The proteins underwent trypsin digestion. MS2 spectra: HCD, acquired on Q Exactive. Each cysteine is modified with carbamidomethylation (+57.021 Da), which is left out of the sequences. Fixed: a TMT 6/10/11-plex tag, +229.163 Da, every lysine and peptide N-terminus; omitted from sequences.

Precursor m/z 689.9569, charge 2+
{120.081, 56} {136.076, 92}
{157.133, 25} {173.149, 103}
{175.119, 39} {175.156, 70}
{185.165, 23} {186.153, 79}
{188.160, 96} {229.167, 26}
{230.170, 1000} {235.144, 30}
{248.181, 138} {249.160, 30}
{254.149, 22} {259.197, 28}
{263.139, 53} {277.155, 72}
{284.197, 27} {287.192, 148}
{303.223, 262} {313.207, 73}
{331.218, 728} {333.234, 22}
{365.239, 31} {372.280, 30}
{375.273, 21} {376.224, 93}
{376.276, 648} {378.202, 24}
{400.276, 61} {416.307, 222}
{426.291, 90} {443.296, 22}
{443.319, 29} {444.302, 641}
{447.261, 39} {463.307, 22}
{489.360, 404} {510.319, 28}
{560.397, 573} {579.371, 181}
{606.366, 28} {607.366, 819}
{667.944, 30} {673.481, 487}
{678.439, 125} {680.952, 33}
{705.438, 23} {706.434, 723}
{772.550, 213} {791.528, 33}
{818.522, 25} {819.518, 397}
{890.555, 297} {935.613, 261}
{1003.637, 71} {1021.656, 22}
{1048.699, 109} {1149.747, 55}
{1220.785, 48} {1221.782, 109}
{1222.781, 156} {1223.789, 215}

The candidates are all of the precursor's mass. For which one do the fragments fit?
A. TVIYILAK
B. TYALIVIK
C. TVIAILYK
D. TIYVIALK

Answer: D, TIYVIALK. Matches (b and y ions) = 8 for A, 7 for B, 4 for C and 14 for D.

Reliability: high
Annotation: imm Y (136.076), cleaved tag (230.170), int YV-CO (235.144), int IY-CO (249.160), int YV (263.139), int IY (277.155), int VIA (284.197), a1+ (303.223), b1+ (331.218), int IYV (376.224), y1+ (376.276), a2+ (416.307), b2-H2O+ (426.291), b2+ (444.302), int YVIA (447.261), y2+ (489.360), y3+ (560.397), a3+ (579.371), b3+ (607.366), y4+ (673.481), a4+ (678.439), precursor-H2O++ (680.952), b4+ (706.434), y5+ (772.550), a5+ (791.528), b5+ (819.518), b6+ (890.555), y6+ (935.613), b7+ (1003.637), y7+ (1048.699)